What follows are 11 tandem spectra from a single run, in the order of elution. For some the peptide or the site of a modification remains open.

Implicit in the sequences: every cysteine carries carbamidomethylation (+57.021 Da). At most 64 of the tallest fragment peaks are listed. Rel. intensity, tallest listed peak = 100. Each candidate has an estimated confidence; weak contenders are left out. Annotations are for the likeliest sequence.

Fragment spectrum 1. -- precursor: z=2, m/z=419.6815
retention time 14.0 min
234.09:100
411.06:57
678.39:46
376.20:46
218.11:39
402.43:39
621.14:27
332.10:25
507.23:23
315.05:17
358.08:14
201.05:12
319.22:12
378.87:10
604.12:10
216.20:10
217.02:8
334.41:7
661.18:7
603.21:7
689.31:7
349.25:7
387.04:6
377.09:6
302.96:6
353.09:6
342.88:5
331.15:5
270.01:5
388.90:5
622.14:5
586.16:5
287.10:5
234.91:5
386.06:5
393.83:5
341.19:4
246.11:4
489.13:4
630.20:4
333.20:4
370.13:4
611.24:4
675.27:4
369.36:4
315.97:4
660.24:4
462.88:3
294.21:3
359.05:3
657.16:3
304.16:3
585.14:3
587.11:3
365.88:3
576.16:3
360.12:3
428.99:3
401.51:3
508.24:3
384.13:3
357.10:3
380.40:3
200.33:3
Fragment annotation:
mz,ion
218.11,y2
319.22,y3
376.20,y4
507.23,y5
678.39,y7
332.10,b3
621.14,b6
315.05,b3-NH3
604.12,b6-NH3
675.27,b7-NH3
201.05,y2-NH3 or b2-NH3
411.06,precursor-H2O 2+
377.09,y4 isotope
508.24,y5 isotope
622.14,b6 isotope
What it could be:
1. CGNMGTAK	0.99
Source protein: Sulfate adenylyltransferase (sat, O34764) | Position in protein: 322-329 | Order taken from the database: G2-N3, A7-K8

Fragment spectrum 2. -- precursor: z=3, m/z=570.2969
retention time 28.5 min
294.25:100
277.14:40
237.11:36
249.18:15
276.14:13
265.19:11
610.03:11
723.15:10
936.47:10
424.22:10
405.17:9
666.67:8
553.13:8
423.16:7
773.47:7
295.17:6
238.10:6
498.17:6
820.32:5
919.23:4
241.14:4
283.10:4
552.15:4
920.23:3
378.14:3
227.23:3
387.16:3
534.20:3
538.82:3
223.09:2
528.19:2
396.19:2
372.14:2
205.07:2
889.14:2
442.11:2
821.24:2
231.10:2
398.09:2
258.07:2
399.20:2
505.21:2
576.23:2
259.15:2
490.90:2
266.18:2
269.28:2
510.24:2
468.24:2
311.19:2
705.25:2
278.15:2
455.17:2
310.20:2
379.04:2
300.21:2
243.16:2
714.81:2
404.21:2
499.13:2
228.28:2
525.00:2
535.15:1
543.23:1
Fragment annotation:
mz,ion
276.14,y2
820.32,y7
610.03,y11 2+
723.15,y13 2+
265.19,b2
378.14,b3
258.07,y2-H2O
237.11,a2
821.24,y7 isotope
What it could be:
1. TYLINGKVDEATQEK	0.99
Source protein: Ribonuclease R (rnr, O32231) | Position in protein: 574-588 | Order taken from the database: T1-Y2, N5-V8, D9-Q13, E14-K15

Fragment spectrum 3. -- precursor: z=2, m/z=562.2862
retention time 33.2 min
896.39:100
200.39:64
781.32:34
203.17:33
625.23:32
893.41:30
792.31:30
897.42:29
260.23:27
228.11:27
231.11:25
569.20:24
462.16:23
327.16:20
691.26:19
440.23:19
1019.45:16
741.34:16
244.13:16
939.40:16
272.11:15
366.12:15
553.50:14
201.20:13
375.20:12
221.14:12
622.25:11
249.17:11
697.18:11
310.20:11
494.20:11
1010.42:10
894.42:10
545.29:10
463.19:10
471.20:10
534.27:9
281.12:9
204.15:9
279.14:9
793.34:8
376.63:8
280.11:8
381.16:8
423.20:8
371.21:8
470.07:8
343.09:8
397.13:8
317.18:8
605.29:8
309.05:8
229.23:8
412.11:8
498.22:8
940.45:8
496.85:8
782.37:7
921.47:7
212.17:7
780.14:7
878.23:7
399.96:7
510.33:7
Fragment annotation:
mz,ion
260.23,y2
375.20,y3
462.16,y4
625.23,y5
781.32,y7
896.39,y8
228.11,b2
343.09,b3
471.20,a5
553.50,precursor-H2O 2+
463.19,y4 isotope
782.37,y7 isotope
897.42,y8 isotope
What it could be:
1. NIDGVYSDLK	0.99
Source protein: Rap phosphatase (rapP, R9RWQ9) | Position in protein: 76-85 | Order taken from the database: N1-I2, G4-V5, L9-K10

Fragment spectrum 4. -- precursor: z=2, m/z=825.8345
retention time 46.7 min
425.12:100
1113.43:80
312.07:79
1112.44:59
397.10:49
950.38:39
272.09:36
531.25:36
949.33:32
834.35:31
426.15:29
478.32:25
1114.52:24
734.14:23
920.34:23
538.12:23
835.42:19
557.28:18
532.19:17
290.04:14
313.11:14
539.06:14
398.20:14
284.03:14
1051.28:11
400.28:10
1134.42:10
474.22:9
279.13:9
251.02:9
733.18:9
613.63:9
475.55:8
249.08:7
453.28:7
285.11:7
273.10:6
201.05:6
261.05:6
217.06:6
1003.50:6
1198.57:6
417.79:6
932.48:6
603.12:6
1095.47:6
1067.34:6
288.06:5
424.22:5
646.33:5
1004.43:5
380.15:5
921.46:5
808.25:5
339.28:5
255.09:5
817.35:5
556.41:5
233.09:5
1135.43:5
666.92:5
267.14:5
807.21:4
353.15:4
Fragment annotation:
mz,ion
288.06,y2
474.22,y3
603.12,y4
734.14,y5
920.34,y7
1067.34,y8
1198.57,y9
290.04,b3
453.28,b4
272.09,b3-H2O
425.12,a4
921.46,y7 isotope
What it could be:
1. SSDYMM[Oxidation]GEMEWLR	0.70
2. SSDYM[Oxidation]MGEMEWLR	0.15
The peaks do not settle the modification site.
Source protein: Amicoumacin kinase (amiN, O34640) | Position in protein: 63-75

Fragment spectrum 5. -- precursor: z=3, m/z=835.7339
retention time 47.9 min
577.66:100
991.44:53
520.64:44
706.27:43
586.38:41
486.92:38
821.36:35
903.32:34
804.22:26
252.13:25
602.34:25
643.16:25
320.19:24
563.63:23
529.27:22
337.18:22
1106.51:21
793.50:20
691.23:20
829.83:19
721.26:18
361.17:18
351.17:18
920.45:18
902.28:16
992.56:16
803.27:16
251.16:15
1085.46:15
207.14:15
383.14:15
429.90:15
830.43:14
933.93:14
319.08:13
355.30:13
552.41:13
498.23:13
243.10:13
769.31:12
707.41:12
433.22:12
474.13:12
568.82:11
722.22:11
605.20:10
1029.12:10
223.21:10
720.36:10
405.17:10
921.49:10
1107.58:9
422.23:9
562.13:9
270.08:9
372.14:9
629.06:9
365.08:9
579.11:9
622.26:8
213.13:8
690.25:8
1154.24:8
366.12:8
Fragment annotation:
mz,ion
361.17,y3
474.13,y4
605.20,y5
706.27,y6
991.44,y9
1106.51,y10
602.34,y11 2+
793.50,y14 2+
1085.46,y19 2+
337.18,b3
920.45,b8
586.38,b10 2+
319.08,b3-H2O
433.22,b4-NH3
690.25,b6-H2O
422.23,a4
529.27,b9 2+ or y14 3+
691.23,b6-NH3 or b12-H2O 2+
821.36,y7 or b7
829.83,precursor-H2O 3+
707.41,y6 isotope
921.49,b8 isotope
992.56,y9 isotope
1107.58,y10 isotope
What it could be:
1. QAHLEELVHNMPDGLDTMIGER	0.99
Source protein: Uncharacterized ABC transporter ATP-binding protein YwjA (ywjA, P45861) | Position in protein: 445-466 | Order taken from the database: Q1-H3, L4-V8, H9-N10, G14-D16, G20-R22

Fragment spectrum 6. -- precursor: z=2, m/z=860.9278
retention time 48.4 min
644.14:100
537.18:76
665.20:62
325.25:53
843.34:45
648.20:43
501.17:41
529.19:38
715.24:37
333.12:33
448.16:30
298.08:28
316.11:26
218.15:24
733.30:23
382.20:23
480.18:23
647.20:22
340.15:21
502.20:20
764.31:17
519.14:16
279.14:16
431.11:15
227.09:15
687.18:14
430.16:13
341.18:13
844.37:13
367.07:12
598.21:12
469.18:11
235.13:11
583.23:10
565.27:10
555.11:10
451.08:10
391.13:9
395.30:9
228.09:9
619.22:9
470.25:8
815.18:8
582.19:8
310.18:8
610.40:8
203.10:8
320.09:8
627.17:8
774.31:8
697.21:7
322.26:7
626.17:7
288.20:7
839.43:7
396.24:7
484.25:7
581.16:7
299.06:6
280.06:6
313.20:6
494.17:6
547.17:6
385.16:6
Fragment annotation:
mz,ion
565.27,y5
610.40,y11 2+
203.10,b2
316.11,b3
298.08,b3-H2O
484.25,b5-H2O
581.16,b6-H2O
288.20,a3
What it could be:
1. DSLVSPGSYSYGTFLK	0.90
Source protein: Minor extracellular protease Vpr (vpr, P29141) | Position in protein: 597-612 | Order taken from the database: D1-S2, V4-S5, P6-Y11, G12-K16

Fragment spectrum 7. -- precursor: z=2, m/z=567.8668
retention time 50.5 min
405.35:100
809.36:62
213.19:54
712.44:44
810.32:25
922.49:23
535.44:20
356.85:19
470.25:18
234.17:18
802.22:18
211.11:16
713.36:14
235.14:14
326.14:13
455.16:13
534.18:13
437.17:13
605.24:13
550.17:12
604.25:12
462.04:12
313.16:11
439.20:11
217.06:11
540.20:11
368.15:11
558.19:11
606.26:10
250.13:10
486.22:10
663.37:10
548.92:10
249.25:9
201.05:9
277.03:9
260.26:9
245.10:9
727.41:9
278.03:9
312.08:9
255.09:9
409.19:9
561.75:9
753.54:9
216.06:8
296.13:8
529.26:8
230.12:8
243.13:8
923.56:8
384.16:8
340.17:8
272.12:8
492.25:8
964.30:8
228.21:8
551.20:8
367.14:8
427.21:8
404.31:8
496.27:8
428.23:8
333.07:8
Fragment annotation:
mz,ion
486.22,y4
712.44,y6
356.85,y6 2+
809.36,y7
922.49,y8
213.19,b2
326.14,b3
492.25,a5
405.35,y7 2+ or b4-H2O
713.36,y6 isotope
810.32,y7 isotope
923.56,y8 isotope
What it could be:
1. IVLPPELVVR	0.90
Source protein: HTH-type transcriptional regulator DegA (degA, P37947) | Position in protein: 320-329 | Order taken from the database: I1-V2, P5-E6, L7-R10

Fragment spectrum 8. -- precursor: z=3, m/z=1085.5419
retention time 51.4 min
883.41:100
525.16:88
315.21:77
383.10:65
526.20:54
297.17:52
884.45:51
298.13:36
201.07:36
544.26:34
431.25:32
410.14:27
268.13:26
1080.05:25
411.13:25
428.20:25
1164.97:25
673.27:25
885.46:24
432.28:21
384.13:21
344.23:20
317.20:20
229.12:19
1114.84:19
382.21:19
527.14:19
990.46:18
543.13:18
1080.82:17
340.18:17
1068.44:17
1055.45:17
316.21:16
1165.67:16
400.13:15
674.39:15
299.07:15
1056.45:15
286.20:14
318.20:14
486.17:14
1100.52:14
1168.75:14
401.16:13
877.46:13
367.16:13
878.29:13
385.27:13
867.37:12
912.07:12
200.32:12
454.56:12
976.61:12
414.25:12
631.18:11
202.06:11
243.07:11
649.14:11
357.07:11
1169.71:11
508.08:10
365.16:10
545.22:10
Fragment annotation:
mz,ion
317.20,y3
431.25,y4
544.26,y5
673.27,y6
883.41,y8
1055.45,y10
1168.75,y11
1164.97,y22 2+
315.21,b3
428.20,b4
543.13,b5
1100.52,b21 2+
414.25,y4-NH3
297.17,b3-H2O
410.14,b4-H2O
525.16,b5-H2O
545.22,y5 isotope
884.45,y8 isotope
1169.71,y11 isotope
What it could be:
1. QADIDPSTVTYIEAHGTGTELGDPIEINGLK	0.90
Source protein: Polyketide synthase PksJ (pksJ, P40806) | Position in protein: 3632-3662 | Order taken from the database: Q1-D3, P6-V9, T10-E20, G22-D23, P24-I25, G29-K31

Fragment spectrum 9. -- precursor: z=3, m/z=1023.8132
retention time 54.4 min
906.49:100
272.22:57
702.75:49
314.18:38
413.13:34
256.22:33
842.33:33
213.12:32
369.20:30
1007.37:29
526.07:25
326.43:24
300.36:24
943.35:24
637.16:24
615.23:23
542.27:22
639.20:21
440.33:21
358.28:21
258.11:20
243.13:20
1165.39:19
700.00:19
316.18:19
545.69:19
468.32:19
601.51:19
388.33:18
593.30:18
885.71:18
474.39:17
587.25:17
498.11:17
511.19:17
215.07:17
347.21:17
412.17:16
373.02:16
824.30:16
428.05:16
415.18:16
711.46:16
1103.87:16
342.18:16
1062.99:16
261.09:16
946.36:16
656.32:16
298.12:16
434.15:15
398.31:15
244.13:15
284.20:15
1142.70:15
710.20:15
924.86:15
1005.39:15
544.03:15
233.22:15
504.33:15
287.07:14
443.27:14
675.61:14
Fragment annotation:
mz,ion
347.21,y3
434.15,y4
710.20,y6
906.49,y8
1007.37,y9
504.33,y9 2+
1165.39,y11
314.18,b3
443.27,b4
615.23,b6
946.36,b9
824.30,b16 2+
258.11,y2-H2O
What it could be:
1. AELEGDIFAPSAIAFDEQSATPVEM[Oxidation]SAEK	0.90
Source protein: NADPH dehydrogenase (namA, P54550) | Position in protein: 110-138 | Order taken from the database: A1-L3, G5-D6, I7-A9, P10-D16, E17-Q18, S19-A20, P22-V23, E24-M25, A27-K29

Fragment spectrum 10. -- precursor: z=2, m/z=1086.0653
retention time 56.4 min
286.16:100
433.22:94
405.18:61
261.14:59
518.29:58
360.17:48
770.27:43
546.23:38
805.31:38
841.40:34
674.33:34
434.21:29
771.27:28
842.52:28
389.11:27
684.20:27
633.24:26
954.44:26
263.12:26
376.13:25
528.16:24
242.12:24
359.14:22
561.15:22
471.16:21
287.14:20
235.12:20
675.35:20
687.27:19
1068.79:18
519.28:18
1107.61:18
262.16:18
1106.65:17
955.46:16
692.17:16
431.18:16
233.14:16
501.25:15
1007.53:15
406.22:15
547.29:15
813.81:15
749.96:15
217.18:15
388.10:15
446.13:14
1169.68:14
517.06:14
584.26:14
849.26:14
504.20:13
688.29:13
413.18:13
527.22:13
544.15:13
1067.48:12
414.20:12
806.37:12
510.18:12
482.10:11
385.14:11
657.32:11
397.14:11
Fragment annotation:
mz,ion
261.14,y3
360.17,y4
431.18,y5
518.29,y6
633.24,y7
770.27,y8
841.40,y9
954.44,y10
1067.48,y11
286.16,b3
433.22,b4
546.23,b5
674.33,b6
805.31,b7
413.18,y5-H2O
501.25,y6-NH3
528.16,b5-H2O
657.32,b6-NH3
405.18,a4
434.21,b4 isotope
519.28,y6 isotope
547.29,b5 isotope
675.35,b6 isotope
806.37,b7 isotope
955.46,y10 isotope
What it could be:
1. GIDFIQMPTTLLAHDSAVGGK	0.99
Source protein: 3-dehydroquinate synthase (aroB, P31102) | Position in protein: 122-142 | Order taken from the database: G1-D3, P8-T10, G19-K21

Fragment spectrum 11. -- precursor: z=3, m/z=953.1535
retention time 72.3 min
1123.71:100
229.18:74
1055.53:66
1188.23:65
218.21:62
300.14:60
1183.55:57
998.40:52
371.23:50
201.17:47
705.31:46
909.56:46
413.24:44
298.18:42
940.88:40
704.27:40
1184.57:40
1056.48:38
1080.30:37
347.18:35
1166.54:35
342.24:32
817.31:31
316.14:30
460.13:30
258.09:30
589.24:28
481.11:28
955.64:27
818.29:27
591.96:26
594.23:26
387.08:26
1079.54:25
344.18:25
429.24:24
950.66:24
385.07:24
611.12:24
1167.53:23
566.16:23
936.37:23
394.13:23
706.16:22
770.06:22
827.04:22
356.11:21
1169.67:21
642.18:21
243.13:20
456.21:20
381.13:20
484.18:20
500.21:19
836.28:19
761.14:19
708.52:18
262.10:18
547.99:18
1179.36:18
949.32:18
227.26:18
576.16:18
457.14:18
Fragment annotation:
mz,ion
218.21,y2
347.18,y3
460.13,y4
589.24,y5
704.27,y6
817.31,y7
1055.53,y9
1183.55,y10
705.31,y12 2+
770.06,y13 2+
940.88,y16 2+
998.40,y17 2+
1079.54,y18 2+
298.18,b3
413.24,b4
484.18,b5
1166.54,y10-NH3
456.21,a5
1056.48,y9 isotope
1167.53,y10-NH3 isotope
1184.57,y10 isotope
What it could be:
1. AILDAESYDDLLELIQTHIDELEAK	0.99
Source protein: ESX secretion system protein YukC (yukC, P71070) | Position in protein: 179-203 | Order taken from the database: A1-L3, E6-S7, D10-L12, T17-H18, A24-K25

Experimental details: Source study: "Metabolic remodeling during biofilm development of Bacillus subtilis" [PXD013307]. Sample origin: Bacillus subtilis subsp. subtilis NCIB 3610 = ATCC 6051 = DSM 10. Recorded for this sample: strain: NCIB 3610; material: pellicle biofilm cells; time: 32 h. Proteolysis was carried out with trypsin. Acquired with HCD fragmentation. MS2 resolution: low (0.5 m/z tolerance).